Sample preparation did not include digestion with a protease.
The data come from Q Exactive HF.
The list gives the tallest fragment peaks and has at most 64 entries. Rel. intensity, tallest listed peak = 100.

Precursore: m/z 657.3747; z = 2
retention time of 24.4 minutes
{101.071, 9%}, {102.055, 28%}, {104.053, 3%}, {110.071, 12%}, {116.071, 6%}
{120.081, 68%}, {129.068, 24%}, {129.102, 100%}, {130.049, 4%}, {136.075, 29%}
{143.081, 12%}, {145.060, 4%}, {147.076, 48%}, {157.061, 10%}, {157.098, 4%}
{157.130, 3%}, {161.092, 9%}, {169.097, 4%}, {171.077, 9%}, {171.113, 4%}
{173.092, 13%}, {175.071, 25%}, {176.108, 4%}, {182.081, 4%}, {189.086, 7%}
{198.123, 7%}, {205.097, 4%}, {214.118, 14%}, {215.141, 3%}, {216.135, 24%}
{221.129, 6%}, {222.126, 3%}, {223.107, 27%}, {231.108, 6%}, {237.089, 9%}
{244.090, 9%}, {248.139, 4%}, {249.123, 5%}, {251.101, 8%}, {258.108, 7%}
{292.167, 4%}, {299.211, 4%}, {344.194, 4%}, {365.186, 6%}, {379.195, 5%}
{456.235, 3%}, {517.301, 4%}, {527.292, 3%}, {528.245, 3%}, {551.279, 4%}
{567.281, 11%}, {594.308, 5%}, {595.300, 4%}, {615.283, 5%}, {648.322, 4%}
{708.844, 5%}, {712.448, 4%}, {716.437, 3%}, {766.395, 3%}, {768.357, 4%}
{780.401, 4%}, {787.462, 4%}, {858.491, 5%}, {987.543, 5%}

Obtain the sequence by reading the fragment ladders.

From precursor m/z 657.3747 and charge 2+, the neutral mass comes to 1312.735 Da.

y series, C-terminal residue first, counted from water plus a proton (19.018):
y1 147.076: +128.058 = Q
y ion 517.301: +370.225 = a gap, not read here
y ion 716.437: +199.136 = perhaps A + K (order unknown)
y ion 787.462: +71.025 = A
y ion 858.491: +71.029 = A
y ion 987.543: +129.052 = E
Intact peptide (MH+) less the final y ion: 326.20 = a gap, not read here

b series, N-terminal end first, starting from the mass of a proton (1.007):
b2 143.081: +142.074 = a mass that would fit A + A
b3 214.118: +71.037 = A
b ion 527.292: +313.174 = a gap, not read here

Joining the ladders at b 214.118 and y 987.543: 113.09 = L/I

Together the steps give {142.074}ALEAA{199.136}{370.225}Q, with each open stretch written as its mass. L = Leu or Ile.

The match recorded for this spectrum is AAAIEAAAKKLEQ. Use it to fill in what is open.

AA weighs 142.074, for the gap of 142.074.
AK weighs 199.132, for the gap of 199.136.
KLE weighs 370.222, for the gap of 370.225.
Calculated mass 1312.735 Da; observed 1312.735 Da.

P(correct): 0.99
Peaks accounted for:
147.076  y1
102.055  imm E
214.118  b3
143.081  b2
101.071  imm Q
258.108  y2-H2O
987.543  y9
858.491  y8
517.301  y4
130.049  y1-NH3
787.462  y7
527.292  b6
716.437  y6